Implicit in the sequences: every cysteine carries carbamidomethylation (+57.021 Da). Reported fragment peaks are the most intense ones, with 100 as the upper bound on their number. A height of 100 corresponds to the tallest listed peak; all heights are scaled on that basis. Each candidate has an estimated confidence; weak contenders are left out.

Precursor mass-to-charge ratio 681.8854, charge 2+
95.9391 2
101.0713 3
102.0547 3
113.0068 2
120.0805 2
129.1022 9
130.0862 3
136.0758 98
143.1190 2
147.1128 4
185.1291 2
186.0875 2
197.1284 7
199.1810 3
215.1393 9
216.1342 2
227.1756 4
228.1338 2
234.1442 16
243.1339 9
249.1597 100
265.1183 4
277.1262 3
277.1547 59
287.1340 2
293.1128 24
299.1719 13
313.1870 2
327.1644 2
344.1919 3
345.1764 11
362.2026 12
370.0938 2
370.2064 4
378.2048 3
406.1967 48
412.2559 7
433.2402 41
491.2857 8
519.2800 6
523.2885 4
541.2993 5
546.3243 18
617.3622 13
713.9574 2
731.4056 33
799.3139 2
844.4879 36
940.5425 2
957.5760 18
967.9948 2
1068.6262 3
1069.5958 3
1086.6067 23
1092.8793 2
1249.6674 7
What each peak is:
  101.0713 imm. Q
  102.0547 imm. E
  129.1022 y1-H2O
  130.0862 y1-NH3
  136.0758 imm. Y
  147.1128 y1
  185.1291 AI internal
  186.0875 NA internal
  199.1810 IL-CO internal
  215.1393 EI-CO internal
  216.1342 y2-H2O
  227.1756 IL internal
  228.1338 LN internal
  234.1442 y2
  243.1339 EI internal
  249.1597 a2
  265.1183 YE-CO internal
  277.1547 b2
  287.1340 AQS internal
  293.1128 YE internal
  299.1719 LNA internal
  313.1870 IAQ internal
  344.1919 y3-H2O
  345.1764 y3-NH3
  362.2026 y3
  370.2064 NAIA internal
  378.2048 a3
  406.1967 b3
  412.2559 ILNA internal
  433.2402 y4
  491.2857 a4
  519.2800 b4
  546.3243 y5
  617.3622 y6
  731.4056 y7
  844.4879 y8
  940.5425 y9-NH3
  957.5760 y9
  1069.5958 y10-NH3
  1086.6067 y10
  1249.6674 y11
Peptide call: IYEILNAIAQSK
Reliability: 99%
Alternatives: none in contention
Modifications: none | Elemental formula: C62H103N15O19 | Calculated mass: 1361.7555 Da | Cleavages seen: 11 of 11 | Protein's organism: Helicobacter pylori | Observed mass: 1361.756 Da

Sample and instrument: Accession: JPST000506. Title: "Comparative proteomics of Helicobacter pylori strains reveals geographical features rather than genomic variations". The peptides come from proteins digested with trypsin.